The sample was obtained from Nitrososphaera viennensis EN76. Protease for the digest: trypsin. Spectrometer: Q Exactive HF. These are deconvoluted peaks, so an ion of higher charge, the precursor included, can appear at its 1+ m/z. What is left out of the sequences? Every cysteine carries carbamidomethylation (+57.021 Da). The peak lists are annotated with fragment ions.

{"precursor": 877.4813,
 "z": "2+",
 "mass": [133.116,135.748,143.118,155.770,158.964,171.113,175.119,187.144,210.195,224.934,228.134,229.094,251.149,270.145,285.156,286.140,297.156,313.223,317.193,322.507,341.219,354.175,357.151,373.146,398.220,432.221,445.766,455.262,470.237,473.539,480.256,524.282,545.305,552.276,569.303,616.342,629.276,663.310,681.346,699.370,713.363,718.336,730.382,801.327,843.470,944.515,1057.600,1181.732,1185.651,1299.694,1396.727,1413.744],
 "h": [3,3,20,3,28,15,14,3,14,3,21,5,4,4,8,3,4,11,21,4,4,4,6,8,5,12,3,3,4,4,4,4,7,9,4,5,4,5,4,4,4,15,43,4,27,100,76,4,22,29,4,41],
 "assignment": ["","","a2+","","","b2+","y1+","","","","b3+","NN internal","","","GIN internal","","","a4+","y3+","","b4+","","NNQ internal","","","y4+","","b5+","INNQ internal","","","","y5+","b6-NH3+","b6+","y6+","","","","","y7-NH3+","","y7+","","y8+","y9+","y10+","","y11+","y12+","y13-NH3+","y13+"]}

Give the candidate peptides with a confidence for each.
#1 AVGINNQLTINALDAAR (99%)